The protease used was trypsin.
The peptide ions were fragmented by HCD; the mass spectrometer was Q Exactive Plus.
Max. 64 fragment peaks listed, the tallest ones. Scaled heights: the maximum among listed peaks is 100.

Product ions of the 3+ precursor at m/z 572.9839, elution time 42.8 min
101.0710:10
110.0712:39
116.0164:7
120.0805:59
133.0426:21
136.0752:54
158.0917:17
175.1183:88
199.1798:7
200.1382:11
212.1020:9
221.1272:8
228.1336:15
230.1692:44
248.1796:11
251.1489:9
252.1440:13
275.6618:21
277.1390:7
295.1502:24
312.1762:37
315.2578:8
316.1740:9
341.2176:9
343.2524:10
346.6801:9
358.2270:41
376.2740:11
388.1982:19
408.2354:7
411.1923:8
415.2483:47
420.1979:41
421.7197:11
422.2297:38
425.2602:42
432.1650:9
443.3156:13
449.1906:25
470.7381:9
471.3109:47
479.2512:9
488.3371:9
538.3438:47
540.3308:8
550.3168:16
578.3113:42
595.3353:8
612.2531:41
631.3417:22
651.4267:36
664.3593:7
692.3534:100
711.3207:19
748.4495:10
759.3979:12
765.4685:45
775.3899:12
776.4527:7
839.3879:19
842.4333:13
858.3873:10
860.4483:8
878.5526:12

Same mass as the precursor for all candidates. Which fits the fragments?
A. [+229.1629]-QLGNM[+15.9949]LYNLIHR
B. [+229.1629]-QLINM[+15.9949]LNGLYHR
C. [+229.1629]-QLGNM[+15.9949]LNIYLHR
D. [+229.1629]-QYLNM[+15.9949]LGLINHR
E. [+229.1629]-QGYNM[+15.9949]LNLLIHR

Answer: E

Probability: 99%
Peaks accounted for: b4 (692.3534); y1 (175.1183); imm Y (136.0752); b2 (415.2483); y4 (538.3438); y6 (765.4685); tag ion (230.1692); b3 (578.3113); y3 (425.2602); b1 (358.2270); imm H (110.0712); y2 (312.1762); y5 (651.4267); y2-NH3 (295.1502); b5 (839.3879); y1-NH3 (158.0917); a3 (550.3168); internal-LN (228.1336); y7 (878.5526); b5-CH4SO (775.3899); internal-LN-CO (200.1382); imm Q (101.0710); y6-NH3 (748.4495); internal-IH (251.1489); internal-LNL (341.2176); a4 (664.3593); y3-NH3 (408.2354)